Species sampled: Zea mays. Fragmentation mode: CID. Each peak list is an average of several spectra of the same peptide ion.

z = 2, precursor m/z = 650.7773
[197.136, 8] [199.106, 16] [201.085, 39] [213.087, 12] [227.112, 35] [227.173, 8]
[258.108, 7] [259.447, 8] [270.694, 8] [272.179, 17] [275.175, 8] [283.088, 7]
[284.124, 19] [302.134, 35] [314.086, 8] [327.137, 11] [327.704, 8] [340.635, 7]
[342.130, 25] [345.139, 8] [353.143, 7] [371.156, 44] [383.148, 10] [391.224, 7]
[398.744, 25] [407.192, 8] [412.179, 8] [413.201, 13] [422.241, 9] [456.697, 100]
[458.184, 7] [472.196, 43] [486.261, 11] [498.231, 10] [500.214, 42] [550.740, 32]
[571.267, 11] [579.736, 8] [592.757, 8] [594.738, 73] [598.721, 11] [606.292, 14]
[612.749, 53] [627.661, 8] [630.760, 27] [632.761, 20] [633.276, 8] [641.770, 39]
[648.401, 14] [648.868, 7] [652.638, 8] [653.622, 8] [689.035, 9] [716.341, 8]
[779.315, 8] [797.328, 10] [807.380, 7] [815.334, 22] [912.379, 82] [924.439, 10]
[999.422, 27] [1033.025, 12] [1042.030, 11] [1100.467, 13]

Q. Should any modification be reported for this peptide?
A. Nope.

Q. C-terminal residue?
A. A (alanine).

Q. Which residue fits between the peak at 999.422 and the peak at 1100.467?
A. The residue matching the gap of 101.045 is threonine (T), residue mass 101.048.

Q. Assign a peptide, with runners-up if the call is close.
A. AETSPEDVGGMHA
ID confidence: 99%
Other possibilities: nothing close

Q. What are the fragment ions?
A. 456.697 -> y(9)++; 912.379 -> y(9); 371.156 -> b(4)-H2O; 472.196 -> y(5); 500.214 -> y(10)++; 641.770 -> prec-H2O++; 201.085 -> b(2); 227.112 -> y(2); 302.134 -> b(3); 550.740 -> y(11)++; 999.422 -> y(10); 342.130 -> int PED; 815.334 -> y(8); 284.124 -> b(3)-H2O; 1100.467 -> y(11); 571.267 -> y(6); 383.148 -> int GGMH; 797.328 -> y(8)-H2O

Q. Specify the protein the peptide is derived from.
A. Pyruvate, phosphate dikinase 1, chloroplastic (PPDK1, P11155), residues 503 to 515; it is shared, with other genes numbering 1.

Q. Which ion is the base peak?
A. That's y(9)++ at m/z 456.697, in other words the last 9 residues (PEDVGGMHA), charge 2+.

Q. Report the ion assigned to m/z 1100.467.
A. m/z 1100.467, ion y(11), the last 11 residues (TSPEDVGGMHA), charge 1+.

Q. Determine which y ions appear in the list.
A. y2, y5, y6, y8, y9, y10 and y11.